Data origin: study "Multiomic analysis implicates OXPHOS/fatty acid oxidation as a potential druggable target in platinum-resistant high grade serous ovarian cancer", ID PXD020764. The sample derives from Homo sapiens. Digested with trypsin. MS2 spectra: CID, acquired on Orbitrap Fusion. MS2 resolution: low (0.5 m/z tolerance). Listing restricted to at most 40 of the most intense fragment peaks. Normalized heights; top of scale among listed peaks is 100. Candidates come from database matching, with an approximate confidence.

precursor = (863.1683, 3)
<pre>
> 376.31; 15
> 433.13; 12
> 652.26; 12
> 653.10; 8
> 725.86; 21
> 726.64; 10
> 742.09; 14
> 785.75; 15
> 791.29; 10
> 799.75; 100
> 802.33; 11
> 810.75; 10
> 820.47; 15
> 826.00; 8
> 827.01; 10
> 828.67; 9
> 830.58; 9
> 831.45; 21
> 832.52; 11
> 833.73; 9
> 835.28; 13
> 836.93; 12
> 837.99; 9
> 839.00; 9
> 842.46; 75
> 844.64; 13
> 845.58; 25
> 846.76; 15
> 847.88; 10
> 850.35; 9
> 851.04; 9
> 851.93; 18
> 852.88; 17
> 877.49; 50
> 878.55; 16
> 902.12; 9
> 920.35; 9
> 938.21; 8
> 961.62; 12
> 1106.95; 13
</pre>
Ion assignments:
| m/z | ion |
|---|---|
| 376.31 | y1 +K[+229.1629] |
| 433.13 | y2 +G |
| 877.49 | y6 |
| 652.26 | b7^2 |
| 725.86 | b8^2 +F |
| 799.75 | b9^2 +F |
| 1106.95 | b15^2 |
| 878.55 | y6 isotope |
Best hit: [+229.1629]-K[+229.1629]C[+57.0215]DISLQFFLPFSLGK[+229.1629]
Posterior probability: 90%
Formula: C114[13C]12H198N23[15N]3O29S; Calculated monoisotopic mass: 2586.4852 Da; Precursor error: -0.8 ppm; Explained intensity: 35%; Cleavages seen: 6 of 15; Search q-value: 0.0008; Protein's organism: Homo sapiens; Order not shown by the fragments: K1-Q7, P11-L14